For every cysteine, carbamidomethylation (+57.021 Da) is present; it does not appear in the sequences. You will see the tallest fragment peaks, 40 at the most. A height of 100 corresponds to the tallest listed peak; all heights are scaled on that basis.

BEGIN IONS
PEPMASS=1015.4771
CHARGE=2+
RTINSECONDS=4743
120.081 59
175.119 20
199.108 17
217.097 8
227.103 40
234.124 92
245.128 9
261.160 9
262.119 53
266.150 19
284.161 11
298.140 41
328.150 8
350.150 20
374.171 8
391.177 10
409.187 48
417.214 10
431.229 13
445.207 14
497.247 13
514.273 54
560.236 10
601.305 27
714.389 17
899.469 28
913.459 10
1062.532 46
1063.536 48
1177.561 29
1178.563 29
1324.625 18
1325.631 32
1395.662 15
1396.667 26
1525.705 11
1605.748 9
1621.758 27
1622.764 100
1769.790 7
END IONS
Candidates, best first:
1. NFFPEAFDYGQLSPQNR, very strong, 99%
Molecular formula: C93H128N24O28 | Matched intensity: 72% | Bonds covered: 11 of 16 | Protein match: Smoothelin (SMTN, P53814) | Species: Homo sapiens | Residues the ladder does not order: N1-F2, P4-E5, G10-Q11, P14-N16
Peak labels: 175.119 (y1), 514.273 (y4), 601.305 (y5), 714.389 (y6), 899.469 (y8), 1062.532 (y9), 1177.561 (y10), 1324.625 (y11), 1395.662 (y12), 1621.758 (y14), 262.119 (b2), 409.187 (b3), 497.247 (y4-NH3), 391.177 (b3-H2O), 234.124 (a2), 199.108 (int PE-CO), 227.103 (int PE), 245.128 (int FP), 298.140 (int PEA), 374.171 (int FPE), 445.207 (int FPEA), 560.236 (int PEAFD), 120.081 (Imm-F), 1063.536 (y9 isotope), 1178.563 (y10 isotope)

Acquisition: Species sampled: Homo sapiens. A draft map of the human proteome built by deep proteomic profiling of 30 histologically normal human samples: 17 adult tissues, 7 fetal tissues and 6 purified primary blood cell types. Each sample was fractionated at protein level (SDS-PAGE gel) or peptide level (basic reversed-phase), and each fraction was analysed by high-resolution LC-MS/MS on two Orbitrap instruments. Fragmentation was carried out by HCD.